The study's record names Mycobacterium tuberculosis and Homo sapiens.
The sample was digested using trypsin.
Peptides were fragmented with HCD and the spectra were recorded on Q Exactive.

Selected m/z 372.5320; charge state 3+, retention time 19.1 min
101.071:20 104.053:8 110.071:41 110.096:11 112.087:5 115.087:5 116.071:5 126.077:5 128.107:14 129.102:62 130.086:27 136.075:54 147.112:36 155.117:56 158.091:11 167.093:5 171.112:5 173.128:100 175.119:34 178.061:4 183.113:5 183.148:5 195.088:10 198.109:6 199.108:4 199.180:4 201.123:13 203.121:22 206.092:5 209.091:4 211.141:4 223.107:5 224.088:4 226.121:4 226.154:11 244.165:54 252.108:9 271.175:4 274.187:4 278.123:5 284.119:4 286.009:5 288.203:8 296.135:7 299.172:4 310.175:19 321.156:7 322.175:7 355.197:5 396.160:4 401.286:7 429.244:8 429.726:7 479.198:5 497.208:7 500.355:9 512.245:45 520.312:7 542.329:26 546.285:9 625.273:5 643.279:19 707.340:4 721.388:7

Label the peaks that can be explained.
y1+ +K: 147.112
y2+ +Y: 310.175
y4+ +PL: 520.312
y6+ +NS: 721.388
y7++ +H: 429.726
b2+ +VT: 201.123
y1-H2O+: 129.102
y1-NH3+: 130.086
b2-H2O+: 183.113
a2+: 173.128
int(TGH-H2O): 278.123
int(TGH): 296.135
int(GHNS): 396.160
imm H: 110.071
imm Y: 136.075

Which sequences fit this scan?
* VTGHNSPLYK - very strong, 99%

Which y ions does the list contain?
y1, y2, y4, y6 and y7.